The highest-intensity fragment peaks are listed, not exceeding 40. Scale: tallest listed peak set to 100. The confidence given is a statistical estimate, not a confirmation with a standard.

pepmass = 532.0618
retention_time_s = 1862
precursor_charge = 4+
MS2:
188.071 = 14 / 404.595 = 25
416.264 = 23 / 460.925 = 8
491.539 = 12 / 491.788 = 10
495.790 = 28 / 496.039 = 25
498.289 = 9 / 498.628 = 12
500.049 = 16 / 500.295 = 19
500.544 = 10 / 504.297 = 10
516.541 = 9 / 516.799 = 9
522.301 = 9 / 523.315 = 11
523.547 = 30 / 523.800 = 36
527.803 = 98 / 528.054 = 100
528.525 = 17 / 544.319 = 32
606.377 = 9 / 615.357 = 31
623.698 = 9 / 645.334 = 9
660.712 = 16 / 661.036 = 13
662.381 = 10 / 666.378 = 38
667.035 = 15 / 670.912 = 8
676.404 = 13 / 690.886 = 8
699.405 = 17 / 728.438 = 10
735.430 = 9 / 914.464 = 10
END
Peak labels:
ion	m/z
y10+++	404.595
y3+	416.264
b12+++	504.297
p-NH3++++	527.803
p-NH3++++ 13C	528.054
y4+	544.319
y10++	606.377
y5+	615.357
y16+++	666.378
y11++	670.912
b11-NH3++	690.886
b11++	699.405
y6+	728.438
y12++	735.430
b7+	914.464
Top candidate: KERELEEARKKLAQIRQ [0.99]
PTMs: none | Calculated mass: 2124.2127 Da | Precursor error: +2.5 ppm | Bond coverage: 8 of 16 | Measured neutral mass: 2124.218 Da

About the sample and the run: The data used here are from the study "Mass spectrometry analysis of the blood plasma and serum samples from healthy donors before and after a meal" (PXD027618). Source organism: Homo sapiens. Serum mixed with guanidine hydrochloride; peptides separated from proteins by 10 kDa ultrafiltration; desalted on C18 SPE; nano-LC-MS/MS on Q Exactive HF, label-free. Peptides analyzed as is, no protease digest. Source instrument: Q Exactive HF.